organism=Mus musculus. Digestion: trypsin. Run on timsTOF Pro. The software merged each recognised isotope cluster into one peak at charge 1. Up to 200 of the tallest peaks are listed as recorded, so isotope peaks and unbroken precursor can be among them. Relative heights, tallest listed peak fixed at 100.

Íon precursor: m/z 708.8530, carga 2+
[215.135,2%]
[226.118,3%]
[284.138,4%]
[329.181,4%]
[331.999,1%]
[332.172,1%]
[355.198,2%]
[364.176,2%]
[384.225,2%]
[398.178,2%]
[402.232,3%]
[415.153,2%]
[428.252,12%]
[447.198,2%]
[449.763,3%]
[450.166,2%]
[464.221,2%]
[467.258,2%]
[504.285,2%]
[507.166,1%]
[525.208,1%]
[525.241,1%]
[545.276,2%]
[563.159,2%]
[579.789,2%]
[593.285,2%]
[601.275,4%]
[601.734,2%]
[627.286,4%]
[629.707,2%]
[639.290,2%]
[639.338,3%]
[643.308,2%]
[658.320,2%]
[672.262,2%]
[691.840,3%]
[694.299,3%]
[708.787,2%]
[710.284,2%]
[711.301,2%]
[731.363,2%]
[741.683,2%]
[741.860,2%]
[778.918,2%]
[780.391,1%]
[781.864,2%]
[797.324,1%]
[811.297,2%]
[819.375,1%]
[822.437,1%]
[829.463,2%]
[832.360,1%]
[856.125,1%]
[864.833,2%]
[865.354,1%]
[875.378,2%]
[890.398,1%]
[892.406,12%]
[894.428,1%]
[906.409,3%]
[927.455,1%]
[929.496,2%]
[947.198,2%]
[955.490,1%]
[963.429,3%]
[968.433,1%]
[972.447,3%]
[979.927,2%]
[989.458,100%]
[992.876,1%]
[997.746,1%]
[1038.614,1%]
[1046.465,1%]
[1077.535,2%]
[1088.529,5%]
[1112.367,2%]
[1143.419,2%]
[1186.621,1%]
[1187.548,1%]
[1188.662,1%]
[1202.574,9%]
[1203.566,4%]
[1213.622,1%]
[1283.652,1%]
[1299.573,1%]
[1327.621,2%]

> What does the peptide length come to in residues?
Residues: 12.

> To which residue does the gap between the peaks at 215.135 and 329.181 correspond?
A residue mass of 114.043, that of asparagine (N), matches the observed gap of 114.046.

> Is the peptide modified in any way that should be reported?
No.

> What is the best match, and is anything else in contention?
1. TINVPWNQTGMR (99%)

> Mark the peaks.
215.135 is b2 | 284.138 is int PW | 329.181 is b3 | 398.178 is int PWN | 428.252 is b4 | 447.198 is y4-NH3 | 464.221 is y4 | 593.285 is y10-NH3++ | 627.286 is int PWNQT | 658.320 is y11++ | 875.378 is y7-NH3 | 892.406 is y7 | 972.447 is y8-NH3 | 989.458 is y8 | 1088.529 is y9 | 1202.574 is y10